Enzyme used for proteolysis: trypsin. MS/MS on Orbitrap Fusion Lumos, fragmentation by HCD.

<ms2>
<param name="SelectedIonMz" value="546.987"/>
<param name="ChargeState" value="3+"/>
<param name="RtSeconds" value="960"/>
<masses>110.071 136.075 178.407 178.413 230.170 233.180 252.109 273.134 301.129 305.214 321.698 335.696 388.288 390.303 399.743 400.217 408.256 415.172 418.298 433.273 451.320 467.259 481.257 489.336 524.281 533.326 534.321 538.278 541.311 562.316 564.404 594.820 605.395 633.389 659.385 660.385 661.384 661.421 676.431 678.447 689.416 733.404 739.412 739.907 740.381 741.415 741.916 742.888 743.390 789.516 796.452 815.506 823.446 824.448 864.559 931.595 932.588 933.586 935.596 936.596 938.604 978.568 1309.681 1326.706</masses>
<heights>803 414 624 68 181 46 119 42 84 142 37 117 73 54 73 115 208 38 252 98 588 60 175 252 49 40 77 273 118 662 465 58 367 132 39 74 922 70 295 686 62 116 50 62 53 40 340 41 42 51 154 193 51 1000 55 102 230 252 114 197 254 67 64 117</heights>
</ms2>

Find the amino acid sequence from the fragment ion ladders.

The neutral mass is 1637.939 Da for the 3+ precursor at m/z 546.987.

y series | from C-terminus | start H2O + H+ (19.018):
y1 451.320: +432.302 = K(+304.21)
y2 564.404: +113.084 = L/I
y3 678.447: +114.043 = N
y4 815.506: +137.059 = H
y5 978.568: +163.062 = Y
From the last y ion to the whole peptide (MH+): 660.38 = a gap that this step does not resolve

b-ion ladder, read starting at the N-terminus, from a single proton (1.007):
b ion 433.273: +432.266 = possibly Q, or A + G, after taking off the terminal +304.21
b ion 562.316: +129.043 = E
b ion 661.384: +99.068 = V
b ion 824.448: +163.064 = Y

These singly charged ions give only part of the sequence: [gap 432.266]EVYHNLK[TMTpro]. Leu and Ile weigh the same, so both are written L.

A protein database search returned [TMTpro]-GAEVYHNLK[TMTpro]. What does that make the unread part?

432.266 = [TMTpro]-GA (calculated 432.266)
Peptide mass: 1637.939 Da (calculated).

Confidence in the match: high
Interpreted peaks: imm. H (110.071), imm. Y (136.075), internal-HN (252.109), internal-YH-CO (273.134), internal-YH (301.129), tag ion (305.214), y_4-NH3++ (399.743), y_4++ (408.256), internal-YHN (415.172), b_2 (433.273), y_1 (451.320), b_6++ (481.257), a_3 (534.321), b_7++ (538.278), precursor-NH3+++ (541.311), b_3 (562.316), y_2 (564.404), b_8++ (594.820), a_4 (633.389), b_4 (661.384), y_3-NH3 (661.421), y_3 (678.447), a_5 (796.452), y_4 (815.506), b_5 (824.448), y_5 (978.568)